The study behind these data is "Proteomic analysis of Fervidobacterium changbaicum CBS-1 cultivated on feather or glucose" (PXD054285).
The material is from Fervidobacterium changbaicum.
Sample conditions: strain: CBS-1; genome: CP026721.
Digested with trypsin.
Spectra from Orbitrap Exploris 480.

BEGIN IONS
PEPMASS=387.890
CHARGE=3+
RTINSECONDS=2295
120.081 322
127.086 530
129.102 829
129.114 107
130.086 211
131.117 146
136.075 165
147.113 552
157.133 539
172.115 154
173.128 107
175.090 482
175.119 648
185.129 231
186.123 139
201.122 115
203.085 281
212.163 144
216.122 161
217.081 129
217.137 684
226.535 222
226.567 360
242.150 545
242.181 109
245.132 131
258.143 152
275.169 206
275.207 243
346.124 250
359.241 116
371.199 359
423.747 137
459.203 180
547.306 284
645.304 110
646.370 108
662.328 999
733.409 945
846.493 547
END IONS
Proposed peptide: IAMISEEIKK - 0.99
Modifications: none
Bond coverage: 6 of 9
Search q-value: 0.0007
Source protein: AAA family ATPase (CBS1_00895, A0ABX5QPW9)
Position in protein: 278-287
Organism: Fervidobacterium changbaicum
Precursor neutral mass: 1160.648 Da
Order taken from the database: I1-A2, E6-I8
Fragment matches:
mz,ion
129.102,y(1)-H2O
130.086,y(1)-NH3
147.113,y(1)
157.133,a(2)
185.129,b(2)
275.207,y(2)
346.124,int SEE
423.747,y(7)^2
646.370,y(5)
733.409,y(6)
846.493,y(7)